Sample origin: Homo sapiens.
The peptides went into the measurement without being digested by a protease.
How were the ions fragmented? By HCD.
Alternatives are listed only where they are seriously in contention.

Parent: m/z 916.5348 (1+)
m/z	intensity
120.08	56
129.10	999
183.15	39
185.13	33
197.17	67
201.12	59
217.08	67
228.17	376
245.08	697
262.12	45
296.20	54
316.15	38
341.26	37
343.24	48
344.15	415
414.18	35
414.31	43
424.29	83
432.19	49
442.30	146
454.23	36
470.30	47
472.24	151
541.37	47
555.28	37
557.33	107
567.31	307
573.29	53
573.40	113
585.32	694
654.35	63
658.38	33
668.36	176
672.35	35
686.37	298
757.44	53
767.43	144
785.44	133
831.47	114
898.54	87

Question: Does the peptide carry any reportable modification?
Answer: None to report.

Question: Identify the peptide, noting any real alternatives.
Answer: {"DEVKITVI": 0.99}

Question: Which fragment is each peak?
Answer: 201.12 [int TV] | 217.08 [a2] | 228.17 [int VK] | 245.08 [b2] | 316.15 [a3] | 341.26 [int VKI] | 343.24 [int KIT] | 344.15 [b3] | 442.30 [int VKIT] | 454.23 [b4-H2O] | 470.30 [int EVKI] | 472.24 [b4] | 557.33 [a5] | 567.31 [b5-H2O] | 573.40 [y5] | 585.32 [b5] | 658.38 [a6] | 668.36 [b6-H2O] | 686.37 [b6] | 757.44 [a7] | 767.43 [b7-H2O] | 785.44 [b7]